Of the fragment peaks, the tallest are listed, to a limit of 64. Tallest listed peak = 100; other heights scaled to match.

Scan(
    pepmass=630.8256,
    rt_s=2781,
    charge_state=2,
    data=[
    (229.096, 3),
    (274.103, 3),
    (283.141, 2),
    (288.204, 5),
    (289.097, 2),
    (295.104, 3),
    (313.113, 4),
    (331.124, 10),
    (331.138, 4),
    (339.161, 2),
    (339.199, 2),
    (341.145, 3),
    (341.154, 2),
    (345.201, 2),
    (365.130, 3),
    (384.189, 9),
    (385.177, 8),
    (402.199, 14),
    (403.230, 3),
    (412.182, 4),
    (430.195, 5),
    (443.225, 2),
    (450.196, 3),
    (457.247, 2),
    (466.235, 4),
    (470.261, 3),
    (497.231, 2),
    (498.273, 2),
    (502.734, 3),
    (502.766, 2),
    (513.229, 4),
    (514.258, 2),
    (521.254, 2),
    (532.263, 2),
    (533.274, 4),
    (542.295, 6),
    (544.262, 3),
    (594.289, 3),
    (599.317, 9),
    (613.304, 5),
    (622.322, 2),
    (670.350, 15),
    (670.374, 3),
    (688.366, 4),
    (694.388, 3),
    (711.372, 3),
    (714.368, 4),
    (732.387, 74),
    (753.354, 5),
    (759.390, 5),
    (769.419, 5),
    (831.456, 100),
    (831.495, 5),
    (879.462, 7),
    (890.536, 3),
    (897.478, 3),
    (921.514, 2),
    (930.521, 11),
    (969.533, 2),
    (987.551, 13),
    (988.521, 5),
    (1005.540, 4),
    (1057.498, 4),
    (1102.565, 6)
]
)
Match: TGDGVVTVEDLR
Assignment confidence: firm
Formula: C52H89N15O21; Precursor error: +0.7 ppm; Bond coverage: 8 of 11; Neutral mass: 1259.637 Da; Order not fixed by the main ion series: T1-G2, T7-V8, L11-R12
Labelled peaks: 288.204: y2, 403.230: y3, 532.263: y4, 732.387: y6, 831.456: y7, 930.521: y8, 987.551: y9, 1102.565: y10, 274.103: b3, 331.124: b4, 430.195: b5, 514.258: y4-H2O, 714.368: y6-H2O, 457.247: y8-NH3++, 969.533: y9-H2O, 313.113: b4-H2O, 412.182: b5-H2O, 711.372: b8-H2O, 402.199: a5, 622.322: p-NH3++

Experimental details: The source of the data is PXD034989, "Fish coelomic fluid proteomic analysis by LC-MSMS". Proteolysis was carried out with trypsin. Acquisition was done on timsTOF Pro.